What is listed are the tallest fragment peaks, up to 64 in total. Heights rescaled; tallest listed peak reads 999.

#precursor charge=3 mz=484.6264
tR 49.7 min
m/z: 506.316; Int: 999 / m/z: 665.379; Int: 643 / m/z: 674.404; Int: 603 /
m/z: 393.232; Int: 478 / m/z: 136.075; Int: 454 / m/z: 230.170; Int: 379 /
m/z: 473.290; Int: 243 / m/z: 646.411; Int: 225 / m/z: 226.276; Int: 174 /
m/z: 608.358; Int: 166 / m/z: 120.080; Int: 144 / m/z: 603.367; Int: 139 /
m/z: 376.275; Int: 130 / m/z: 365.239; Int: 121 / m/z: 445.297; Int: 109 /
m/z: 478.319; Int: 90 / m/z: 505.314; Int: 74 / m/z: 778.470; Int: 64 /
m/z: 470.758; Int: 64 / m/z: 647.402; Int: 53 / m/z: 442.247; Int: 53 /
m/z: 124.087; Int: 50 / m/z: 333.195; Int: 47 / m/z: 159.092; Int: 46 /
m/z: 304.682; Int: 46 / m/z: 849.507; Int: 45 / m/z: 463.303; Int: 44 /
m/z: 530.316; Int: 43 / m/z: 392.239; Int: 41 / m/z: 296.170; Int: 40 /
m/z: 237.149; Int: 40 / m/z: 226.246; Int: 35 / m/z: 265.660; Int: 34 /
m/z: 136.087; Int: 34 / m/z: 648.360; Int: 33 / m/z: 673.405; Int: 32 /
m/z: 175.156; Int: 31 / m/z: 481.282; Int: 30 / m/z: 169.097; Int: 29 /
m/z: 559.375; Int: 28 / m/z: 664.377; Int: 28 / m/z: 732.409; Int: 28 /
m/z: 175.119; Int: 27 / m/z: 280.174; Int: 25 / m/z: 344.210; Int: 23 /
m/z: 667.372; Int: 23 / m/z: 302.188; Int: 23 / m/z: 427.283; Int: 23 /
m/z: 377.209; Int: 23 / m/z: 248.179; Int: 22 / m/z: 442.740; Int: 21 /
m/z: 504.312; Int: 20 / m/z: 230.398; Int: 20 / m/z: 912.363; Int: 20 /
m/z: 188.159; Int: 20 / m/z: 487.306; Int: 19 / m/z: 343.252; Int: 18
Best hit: (+229.16)-YLPALGYS(-18.01)K(+229.16)
Est. probability: 0.90
Elemental formula: C65[13C]8H112N12[15N]2O16
Theoretical neutral mass: 1450.8590 Da
Precursor error: -1.1 ppm
Protein's organism: Homo sapiens
Observed mass: 1450.857 Da
Order taken from the database: none
Marked peaks:
m/z: 506.316; Int: 999 <b2> / m/z: 665.379; Int: 643 <y4> / m/z: 674.404; Int: 603 <b4> /
m/z: 393.232; Int: 478 <b1> / m/z: 136.075; Int: 454 <immonium Y> / m/z: 230.170; Int: 379 <intact tag> /
m/z: 473.290; Int: 243 <?> / m/z: 646.411; Int: 225 <a4> / m/z: 226.276; Int: 174 <?> /
m/z: 608.358; Int: 166 <y3> / m/z: 120.080; Int: 144 <?> / m/z: 603.367; Int: 139 <b3> /
m/z: 376.275; Int: 130 <y1> / m/z: 365.239; Int: 121 <a1> / m/z: 445.297; Int: 109 <y2> /
m/z: 478.319; Int: 90 <a2> / m/z: 505.314; Int: 74 <?> / m/z: 778.470; Int: 64 <y5> /
m/z: 470.758; Int: 64 <?> / m/z: 647.402; Int: 53 <?> / m/z: 442.247; Int: 53 <?> /
m/z: 124.087; Int: 50 <?> / m/z: 333.195; Int: 47 <y4²⁺> / m/z: 159.092; Int: 46 <?> /
m/z: 304.682; Int: 46 <y3²⁺> / m/z: 849.507; Int: 45 <y6> / m/z: 463.303; Int: 44 <?> /
m/z: 530.316; Int: 43 <?> / m/z: 392.239; Int: 41 <?> / m/z: 296.170; Int: 40 <y3-NH3²⁺> /
m/z: 237.149; Int: 40 <?> / m/z: 226.246; Int: 35 <?> / m/z: 265.660; Int: 34 <?> /
m/z: 136.087; Int: 34 <?> / m/z: 648.360; Int: 33 <y4-NH3> / m/z: 673.405; Int: 32 <?> /
m/z: 175.156; Int: 31 <?> / m/z: 481.282; Int: 30 <?> / m/z: 169.097; Int: 29 <internal-PA> /
m/z: 559.375; Int: 28 <?> / m/z: 664.377; Int: 28 <?> / m/z: 732.409; Int: 28 <?> /
m/z: 175.119; Int: 27 <?> / m/z: 280.174; Int: 25 <?> / m/z: 344.210; Int: 23 <?> /
m/z: 667.372; Int: 23 <?> / m/z: 302.188; Int: 23 <?> / m/z: 427.283; Int: 23 <y2-H2O> /
m/z: 377.209; Int: 23 <?> / m/z: 248.179; Int: 22 <?> / m/z: 442.740; Int: 21 <?> /
m/z: 504.312; Int: 20 <?> / m/z: 230.398; Int: 20 <?> / m/z: 912.363; Int: 20 <?> /
m/z: 188.159; Int: 20 <?> / m/z: 487.306; Int: 19 <?> / m/z: 343.252; Int: 18 <?>

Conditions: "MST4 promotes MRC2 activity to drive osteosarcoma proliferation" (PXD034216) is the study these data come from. Species sampled: Homo sapiens. Conditions of this sample: strain: SaOS-2; material: osteosarcoma cells; tmt mix: MST4 overexpression and empty vector control, three replicates each. Protein digestion was performed with trypsin. Instrument and fragmentation method: Orbitrap Fusion, HCD.